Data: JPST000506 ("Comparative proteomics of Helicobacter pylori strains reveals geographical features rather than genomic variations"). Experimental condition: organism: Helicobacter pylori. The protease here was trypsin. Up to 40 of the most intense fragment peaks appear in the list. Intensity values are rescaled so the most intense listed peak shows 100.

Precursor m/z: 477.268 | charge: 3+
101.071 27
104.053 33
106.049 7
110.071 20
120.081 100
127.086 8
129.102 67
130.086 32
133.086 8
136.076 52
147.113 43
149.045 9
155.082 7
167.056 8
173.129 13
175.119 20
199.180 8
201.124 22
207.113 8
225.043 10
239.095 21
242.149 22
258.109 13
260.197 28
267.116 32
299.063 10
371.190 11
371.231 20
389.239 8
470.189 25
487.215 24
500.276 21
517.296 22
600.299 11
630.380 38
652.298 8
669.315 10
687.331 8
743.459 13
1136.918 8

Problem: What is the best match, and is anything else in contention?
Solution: KEDNLSLLQELK
Confidence: very strong, 99%
Could also be: n/a

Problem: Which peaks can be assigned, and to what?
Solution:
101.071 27 Imm-Q
104.053 33 none
106.049 7 none
110.071 20 none
120.081 100 none
127.086 8 none
129.102 67 y1-H2O
130.086 32 y1-NH3
133.086 8 none
136.076 52 none
147.113 43 y1
149.045 9 none
155.082 7 none
167.056 8 none
173.129 13 none
175.119 20 none
199.180 8 none
201.124 22 none
207.113 8 none
225.043 10 none
239.095 21 none
242.149 22 none
258.109 13 none
260.197 28 y2
267.116 32 none
299.063 10 none
371.190 11 internal LQE
371.231 20 y3-H2O
389.239 8 y3
470.189 25 b4-NH3
487.215 24 b4
500.276 21 y4-NH3
517.296 22 y4
600.299 11 b5
630.380 38 y5
652.298 8 none
669.315 10 b6-H2O
687.331 8 b6
743.459 13 none
1136.918 8 none